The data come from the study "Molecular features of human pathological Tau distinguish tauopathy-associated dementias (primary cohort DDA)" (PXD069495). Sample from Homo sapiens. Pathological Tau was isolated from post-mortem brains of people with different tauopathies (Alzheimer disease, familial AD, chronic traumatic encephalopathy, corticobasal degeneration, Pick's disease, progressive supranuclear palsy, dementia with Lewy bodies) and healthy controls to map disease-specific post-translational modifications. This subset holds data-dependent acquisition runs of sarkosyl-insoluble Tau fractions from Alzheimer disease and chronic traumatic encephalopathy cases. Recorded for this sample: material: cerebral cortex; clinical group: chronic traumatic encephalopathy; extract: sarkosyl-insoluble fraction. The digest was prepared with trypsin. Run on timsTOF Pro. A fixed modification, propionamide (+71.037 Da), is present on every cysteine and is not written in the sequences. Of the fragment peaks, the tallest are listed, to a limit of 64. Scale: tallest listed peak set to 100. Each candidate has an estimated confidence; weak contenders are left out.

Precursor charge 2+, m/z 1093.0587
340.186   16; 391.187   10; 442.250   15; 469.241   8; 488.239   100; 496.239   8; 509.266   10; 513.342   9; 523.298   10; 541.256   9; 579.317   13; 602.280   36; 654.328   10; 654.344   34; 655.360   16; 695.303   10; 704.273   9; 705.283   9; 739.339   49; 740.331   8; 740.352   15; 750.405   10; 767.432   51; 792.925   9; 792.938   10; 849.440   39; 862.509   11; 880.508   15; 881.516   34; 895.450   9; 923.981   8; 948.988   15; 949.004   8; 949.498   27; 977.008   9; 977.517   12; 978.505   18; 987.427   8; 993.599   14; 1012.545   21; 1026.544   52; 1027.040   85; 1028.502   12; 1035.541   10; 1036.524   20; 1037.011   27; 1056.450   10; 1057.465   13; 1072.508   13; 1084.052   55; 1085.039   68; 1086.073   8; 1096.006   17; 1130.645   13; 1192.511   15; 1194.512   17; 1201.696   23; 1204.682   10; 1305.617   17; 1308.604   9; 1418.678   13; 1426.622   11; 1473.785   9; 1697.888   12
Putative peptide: IPEQSVLLLHACAHNPTGVD
Posterior probability: 99%
Modified residues: only the fixed ones | Molecular formula: C95H153N27O30S | Calculated monoisotopic mass: 2184.0997 Da | Bonds covered: 14 of 19 | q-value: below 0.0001 | Source protein: Aspartate aminotransferase, mitochondrial (GOT2, P00505) | Protein positions: 201-220 | Protein's organism: Homo sapiens | Precursor neutral mass: 2184.103 Da | Specificity: one end was not made by the enzyme | Stretches of unproven order: P2-E3, Q4-V6, C12-A13, T17-G18
Annotation:
488.239  y5
1027.040  b19^2+i
1084.052  precursor-18^2
1026.544  b19^2
767.432  b7
739.339  y7
849.440  b15^2
602.280  y6
654.344  b6
1201.696  b11
1036.524  y19^2
1305.617  y12
340.186  b3
880.508  b8
1192.511  y11
993.599  b9
1130.645  b10
1418.678  y13
977.517  b18^2+i
1697.888  b15
862.509  b8-18
391.187  y4
750.405  b7-17
977.008  b18^2